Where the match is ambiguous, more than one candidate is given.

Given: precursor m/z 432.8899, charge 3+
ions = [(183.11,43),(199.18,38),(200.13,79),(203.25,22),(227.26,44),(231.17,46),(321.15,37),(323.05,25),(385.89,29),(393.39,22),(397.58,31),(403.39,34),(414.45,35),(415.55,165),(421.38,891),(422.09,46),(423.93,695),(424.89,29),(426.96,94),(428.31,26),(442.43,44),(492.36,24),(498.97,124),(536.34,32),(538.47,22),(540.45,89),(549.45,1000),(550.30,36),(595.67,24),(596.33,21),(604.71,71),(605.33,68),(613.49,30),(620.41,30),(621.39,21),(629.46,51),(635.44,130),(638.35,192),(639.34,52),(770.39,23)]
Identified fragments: {"y5++": 321.15, "y6 +E": 770.39, "y6++": 385.89, "y7++ +I": 442.43, "y8++ +L": 498.97, "y9++ +T": 549.45, "y10++ +Q": 613.49, "b2 +AQ": 200.13, "b7++": 393.39, "y9-H2O++": 540.45, "b2-NH3": 183.11, "b6-H2O": 638.35, "parent-H2O+++": 426.96}
Likeliest peptide: AQTLIEEAEHR (confidence 99%)
Modifications: none
Formula: C54H89N17O20
Monoisotopic mass: 1295.6470 Da
Mass error: +0.7 ppm
Matched intensity: 40%
Backbone bonds with an ion: 7 of 10
Neutral mass: 1295.648 Da
Residues the ladder does not order: A8-R11

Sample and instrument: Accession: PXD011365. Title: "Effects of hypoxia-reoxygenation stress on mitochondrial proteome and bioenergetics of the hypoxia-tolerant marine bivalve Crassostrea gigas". Source organism: Magallana gigas. The sample: material: gill mitochondria; extract: phosphoprotein-enriched mitochondrial proteins. Digestion protease: trypsin. Expect fragment mass errors of up to 0.5 m/z.